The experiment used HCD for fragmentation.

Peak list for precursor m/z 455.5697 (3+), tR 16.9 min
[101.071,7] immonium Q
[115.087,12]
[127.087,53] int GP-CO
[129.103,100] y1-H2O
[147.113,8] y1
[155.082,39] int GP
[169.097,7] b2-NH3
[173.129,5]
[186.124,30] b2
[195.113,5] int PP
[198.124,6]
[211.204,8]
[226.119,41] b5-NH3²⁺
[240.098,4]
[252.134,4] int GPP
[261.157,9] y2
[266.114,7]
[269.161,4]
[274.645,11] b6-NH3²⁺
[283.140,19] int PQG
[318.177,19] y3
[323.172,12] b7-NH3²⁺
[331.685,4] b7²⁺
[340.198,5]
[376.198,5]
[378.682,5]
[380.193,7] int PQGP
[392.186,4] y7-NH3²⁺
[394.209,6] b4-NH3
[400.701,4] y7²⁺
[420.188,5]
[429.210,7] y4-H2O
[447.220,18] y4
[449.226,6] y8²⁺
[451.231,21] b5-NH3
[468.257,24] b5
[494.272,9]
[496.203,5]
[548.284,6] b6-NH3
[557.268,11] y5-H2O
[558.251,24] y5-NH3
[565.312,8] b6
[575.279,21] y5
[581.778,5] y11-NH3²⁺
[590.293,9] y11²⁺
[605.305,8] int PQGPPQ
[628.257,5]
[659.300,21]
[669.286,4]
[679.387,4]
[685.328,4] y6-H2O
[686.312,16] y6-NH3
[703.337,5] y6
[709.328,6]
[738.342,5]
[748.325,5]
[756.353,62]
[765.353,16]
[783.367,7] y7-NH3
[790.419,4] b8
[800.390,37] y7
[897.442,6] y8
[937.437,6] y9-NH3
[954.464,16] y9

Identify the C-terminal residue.
It is lysine (K).

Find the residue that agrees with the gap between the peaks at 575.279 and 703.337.
Peak-to-peak difference 128.058; matches glutamine (Q), residue mass 128.059.

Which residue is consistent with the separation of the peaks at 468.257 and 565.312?
The residue matching the gap of 97.055 is proline (P), residue mass 97.053.

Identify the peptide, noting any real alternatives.
* GKPQGPPQQEGNK (99%)

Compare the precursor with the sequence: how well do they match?
Calculated m/z 455.5688 implies an error of +2.1 ppm.

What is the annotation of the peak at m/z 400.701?
The identity of the m/z 400.701 peak is y7²⁺: the last 7 residues (PQQEGNK), charge 2+.